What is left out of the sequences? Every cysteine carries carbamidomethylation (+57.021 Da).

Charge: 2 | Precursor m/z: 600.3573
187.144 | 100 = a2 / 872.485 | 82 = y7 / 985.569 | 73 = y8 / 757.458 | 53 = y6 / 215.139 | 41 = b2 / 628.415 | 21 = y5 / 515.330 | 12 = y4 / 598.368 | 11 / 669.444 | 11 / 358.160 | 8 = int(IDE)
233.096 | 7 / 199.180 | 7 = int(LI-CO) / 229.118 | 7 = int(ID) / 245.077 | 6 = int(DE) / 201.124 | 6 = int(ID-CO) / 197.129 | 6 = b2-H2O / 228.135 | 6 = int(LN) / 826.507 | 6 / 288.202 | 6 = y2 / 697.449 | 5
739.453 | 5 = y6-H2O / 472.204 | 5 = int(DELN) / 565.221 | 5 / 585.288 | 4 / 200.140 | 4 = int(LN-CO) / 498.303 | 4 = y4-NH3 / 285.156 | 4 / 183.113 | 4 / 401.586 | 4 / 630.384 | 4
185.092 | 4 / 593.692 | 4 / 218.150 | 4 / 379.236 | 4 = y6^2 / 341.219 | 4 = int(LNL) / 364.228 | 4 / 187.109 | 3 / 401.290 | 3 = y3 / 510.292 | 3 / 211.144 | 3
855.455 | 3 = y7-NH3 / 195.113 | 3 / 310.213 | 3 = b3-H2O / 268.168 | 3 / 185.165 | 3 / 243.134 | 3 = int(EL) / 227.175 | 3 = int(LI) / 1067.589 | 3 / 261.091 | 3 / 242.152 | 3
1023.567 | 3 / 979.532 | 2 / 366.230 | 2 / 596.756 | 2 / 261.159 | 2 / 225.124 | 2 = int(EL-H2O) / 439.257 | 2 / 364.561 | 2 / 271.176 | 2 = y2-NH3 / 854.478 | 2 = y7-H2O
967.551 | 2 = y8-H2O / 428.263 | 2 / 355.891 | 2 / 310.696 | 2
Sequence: TLIDELNLLR
Confidence: 0.99
PTMs: none
Theoretical neutral mass: 1198.6921 Da
Error: +6.6 ppm
Intensity explained: 79%
Bond coverage: 7 of 9
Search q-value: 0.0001
Observed mass: 1198.700 Da

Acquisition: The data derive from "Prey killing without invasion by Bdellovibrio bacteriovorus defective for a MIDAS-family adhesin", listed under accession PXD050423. Conditions of this sample: organism: Escherichia coli prey with Bdellovibrio bacteriovorus predator; strain: B. bacteriovorus HD100 Δbd0875 on E. coli S17-1; material: empty bdelloplasts enriched by Percoll gradient; genotype: predator deletion of bd0875 (MIDAS adhesin). Protease for the digest: trypsin. These are HCD spectra acquired on Q Exactive.